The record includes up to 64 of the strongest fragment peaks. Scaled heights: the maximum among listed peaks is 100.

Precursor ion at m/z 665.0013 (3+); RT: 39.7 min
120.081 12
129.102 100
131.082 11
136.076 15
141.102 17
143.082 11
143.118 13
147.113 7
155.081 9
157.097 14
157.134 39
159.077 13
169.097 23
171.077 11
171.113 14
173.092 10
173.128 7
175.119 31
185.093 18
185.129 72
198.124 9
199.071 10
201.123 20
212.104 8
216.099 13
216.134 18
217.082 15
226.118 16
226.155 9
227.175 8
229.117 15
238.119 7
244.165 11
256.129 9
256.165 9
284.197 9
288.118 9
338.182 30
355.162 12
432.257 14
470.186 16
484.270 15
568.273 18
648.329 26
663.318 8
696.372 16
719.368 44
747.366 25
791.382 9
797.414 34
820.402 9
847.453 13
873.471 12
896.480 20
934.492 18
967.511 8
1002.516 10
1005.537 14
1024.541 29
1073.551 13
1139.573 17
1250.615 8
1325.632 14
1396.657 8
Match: IAVESPAGEDGAVTKTEYR - 0.99
Mods: none
Formula: C85H137N23O32
Monoisotopic mass: 1991.9800 Da
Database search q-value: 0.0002
Neutral mass: 1991.982 Da
Order not fixed by the main ion series: I1-A2, E4-S5, G8-E9, T16-E17
Annotated peaks: 185.129 -> b2; 157.134 -> a2; 797.414 -> y6; 175.119 -> y1; 338.182 -> y2; 1024.541 -> y9; 747.366 -> y14++; 896.480 -> y7; 568.273 -> y4; 1139.573 -> y10; 226.118 -> internal PAG; 470.186 -> internal PAGED; 696.372 -> y5; 136.076 -> imm. Y; 1325.632 -> y12; 355.162 -> internal PAGE; 256.129 -> internal SPA; 284.197 -> b3; 967.511 -> y8; 1396.657 -> y13; 1250.615 -> y11-H2O; 663.318 -> y12++; 238.119 -> internal SPA-H2O

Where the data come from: The sample: material: conidial surface peptides (trypsin shaving); medium: potato dextrose agar. Proteins were digested with trypsin. The instrument used was Q Exactive HF.